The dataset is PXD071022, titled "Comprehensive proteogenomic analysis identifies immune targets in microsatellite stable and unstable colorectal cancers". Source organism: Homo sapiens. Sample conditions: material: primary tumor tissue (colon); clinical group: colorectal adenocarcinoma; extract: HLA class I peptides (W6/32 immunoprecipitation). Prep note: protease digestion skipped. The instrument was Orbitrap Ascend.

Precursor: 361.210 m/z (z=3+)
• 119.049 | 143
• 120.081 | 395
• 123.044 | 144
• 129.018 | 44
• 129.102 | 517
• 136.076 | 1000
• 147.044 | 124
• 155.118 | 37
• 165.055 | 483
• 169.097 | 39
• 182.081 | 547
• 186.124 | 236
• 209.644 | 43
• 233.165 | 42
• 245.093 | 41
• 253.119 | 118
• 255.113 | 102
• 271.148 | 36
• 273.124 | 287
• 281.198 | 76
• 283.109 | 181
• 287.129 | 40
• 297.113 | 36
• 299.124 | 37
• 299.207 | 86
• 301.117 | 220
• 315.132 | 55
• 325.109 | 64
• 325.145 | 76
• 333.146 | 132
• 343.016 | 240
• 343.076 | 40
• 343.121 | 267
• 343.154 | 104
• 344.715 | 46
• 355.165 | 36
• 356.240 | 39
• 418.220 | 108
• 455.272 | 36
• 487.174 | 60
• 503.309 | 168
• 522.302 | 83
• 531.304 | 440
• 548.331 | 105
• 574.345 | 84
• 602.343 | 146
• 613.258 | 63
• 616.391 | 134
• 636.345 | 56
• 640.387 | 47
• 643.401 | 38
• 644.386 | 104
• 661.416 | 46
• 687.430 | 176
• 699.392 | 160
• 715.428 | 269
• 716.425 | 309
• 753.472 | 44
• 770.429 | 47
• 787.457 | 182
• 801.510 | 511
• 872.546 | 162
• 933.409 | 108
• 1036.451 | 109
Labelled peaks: 182.08: y1, 253.12: y2, 522.30: y4, 636.35: y5, 186.12: b2, 299.21: b3, 716.43: b6, 169.10: b2-NH3, 281.20: b3-H2O, 699.39: b6-NH3, 418.22: FNR internal, 455.27: NRIA internal, 531.30: LFNR internal, 120.08: imm F, 136.08: imm Y
Sequences that fit:
1) GKLFNRIAY [0.99]
Mods: none
Monoisotopic mass: 1080.6080 Da
Protein: Zinc finger protein 766 (ZNF766, Q5HY98)
Order not fixed by the main ion series: G1-K2